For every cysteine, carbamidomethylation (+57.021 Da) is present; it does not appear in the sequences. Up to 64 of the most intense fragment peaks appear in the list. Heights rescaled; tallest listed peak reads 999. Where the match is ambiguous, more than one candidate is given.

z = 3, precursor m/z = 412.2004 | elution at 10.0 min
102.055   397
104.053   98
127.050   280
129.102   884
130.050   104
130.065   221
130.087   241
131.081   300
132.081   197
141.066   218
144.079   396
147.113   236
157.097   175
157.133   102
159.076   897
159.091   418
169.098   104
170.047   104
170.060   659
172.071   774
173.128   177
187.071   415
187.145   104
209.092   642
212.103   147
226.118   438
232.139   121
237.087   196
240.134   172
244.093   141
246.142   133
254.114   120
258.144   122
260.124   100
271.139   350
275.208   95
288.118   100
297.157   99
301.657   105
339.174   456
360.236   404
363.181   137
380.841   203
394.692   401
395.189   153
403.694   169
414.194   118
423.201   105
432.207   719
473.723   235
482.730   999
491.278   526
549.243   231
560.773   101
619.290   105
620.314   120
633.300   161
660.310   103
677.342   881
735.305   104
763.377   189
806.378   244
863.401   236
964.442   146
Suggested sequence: NGVTGEGEMGRK (prob. 99%)
Mods: none | Precursor mass error: +1.8 ppm | Intensity explained: 69% | Bond coverage: 10 of 11 | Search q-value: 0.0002
Matched peaks: y9(2+) = 482.730, TG internal = 159.076, y1-H2O = 129.102, y6 = 677.342, b2 = 172.071, y8(2+) = 432.207, y4 = 491.278, y6(2+) = 339.174, GE internal = 187.071, y3 = 360.236, y7-H2O(2+) = 394.692, imm E = 102.055, a2 = 144.079, b3 = 271.139, TG-CO internal = 131.081, y7 = 806.378, y1-NH3 = 130.087, y1 = 147.113, y8 = 863.401, y9-H2O(2+) = 473.723, TG-H2O internal = 141.066, GV internal = 157.097, GVT-H2O internal = 240.134, y7(2+) = 403.694, y7-NH3(2+) = 395.189, y9 = 964.442, GEG internal = 244.093, y4(2+) = 246.142, GVT internal = 258.144, b3-NH3 = 254.114, y5 = 620.314, y8-H2O(2+) = 423.201, y5-H2O(2+) = 301.657, y6-NH3 = 660.310, y11(2+) = 560.773, TGE internal = 288.118, imm M = 104.053

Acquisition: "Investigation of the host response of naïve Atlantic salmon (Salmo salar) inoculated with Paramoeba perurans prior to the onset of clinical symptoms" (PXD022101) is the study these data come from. Organism: Salmo salar. Sample conditions: material: blood serum. Proteins were cut into peptides with trypsin. Note that the data were acquired on Q Exactive with HCD fragmentation.